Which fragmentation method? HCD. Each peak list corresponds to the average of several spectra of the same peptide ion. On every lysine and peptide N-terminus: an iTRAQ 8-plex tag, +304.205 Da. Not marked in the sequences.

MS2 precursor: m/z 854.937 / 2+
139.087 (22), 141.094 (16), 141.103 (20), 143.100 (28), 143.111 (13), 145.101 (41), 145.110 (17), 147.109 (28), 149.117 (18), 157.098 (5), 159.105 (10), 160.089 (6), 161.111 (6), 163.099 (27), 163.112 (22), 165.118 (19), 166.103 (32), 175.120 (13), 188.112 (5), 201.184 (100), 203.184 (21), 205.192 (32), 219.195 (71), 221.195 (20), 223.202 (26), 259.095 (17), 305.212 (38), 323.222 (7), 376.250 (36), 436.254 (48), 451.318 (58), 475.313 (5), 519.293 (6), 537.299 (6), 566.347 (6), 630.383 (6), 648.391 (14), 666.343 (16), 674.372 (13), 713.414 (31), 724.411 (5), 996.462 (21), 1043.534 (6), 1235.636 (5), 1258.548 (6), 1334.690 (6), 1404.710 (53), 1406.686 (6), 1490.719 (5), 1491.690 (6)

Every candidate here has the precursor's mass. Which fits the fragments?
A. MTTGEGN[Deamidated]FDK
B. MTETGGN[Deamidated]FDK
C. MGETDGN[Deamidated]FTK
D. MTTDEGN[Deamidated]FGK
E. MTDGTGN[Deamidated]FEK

Which one? B, MTETGGN[Deamidated]FDK.

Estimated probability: 0.99
Identified fragments: 451.318 [y1], 566.347 [y2], 713.414 [y3], 1043.534 [y7], 436.254 [b1], 537.299 [b2], 666.343 [b3], 996.462 [b7], 1258.548 [b9], 519.293 [b2-H2O], 305.212 [intact tag]